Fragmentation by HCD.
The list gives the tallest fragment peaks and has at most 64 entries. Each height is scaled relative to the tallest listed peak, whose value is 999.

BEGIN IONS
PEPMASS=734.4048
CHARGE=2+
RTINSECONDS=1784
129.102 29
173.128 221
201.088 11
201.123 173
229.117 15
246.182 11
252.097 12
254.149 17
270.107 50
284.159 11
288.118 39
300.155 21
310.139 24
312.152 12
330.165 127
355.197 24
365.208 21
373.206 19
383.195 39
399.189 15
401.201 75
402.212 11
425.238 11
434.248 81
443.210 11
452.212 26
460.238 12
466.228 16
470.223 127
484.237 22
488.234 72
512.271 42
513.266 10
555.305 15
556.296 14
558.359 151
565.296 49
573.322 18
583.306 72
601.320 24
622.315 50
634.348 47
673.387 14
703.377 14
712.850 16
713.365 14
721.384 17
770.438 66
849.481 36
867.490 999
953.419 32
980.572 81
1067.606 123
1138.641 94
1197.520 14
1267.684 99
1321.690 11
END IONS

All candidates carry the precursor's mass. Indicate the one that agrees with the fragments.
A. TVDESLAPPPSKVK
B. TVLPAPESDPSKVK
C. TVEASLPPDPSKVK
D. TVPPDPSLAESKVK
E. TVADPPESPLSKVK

C, namely TVEASLPPDPSKVK. Matches among the b and y ions: 6 for A, 7 for B, 17 for C, 5 for D and 6 for E.

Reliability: near certain, 99%
Peak annotations:
129.102,y1-18
173.128,a2
201.088,int(EA)
201.123,b2
229.117,int(VE)
246.182,y2
270.107,int(EAS-18)
288.118,int(EAS)
300.155,int(VEA)
310.139,int(PPD)
312.152,b3-18
330.165,b3
373.206,a4
383.195,b4-18
401.201,b4
434.248,y8(2+)
460.238,a5
470.223,b5-18
488.234,b5
558.359,y5
573.322,a6
583.306,b6-18
601.320,b6
622.315,int(PPDPSK)
634.348,y12(2+)
673.387,y6
770.438,y7
849.481,y8-18
867.490,y8
980.572,y9
1067.606,y10
1138.641,y11
1267.684,y12
1321.690,b13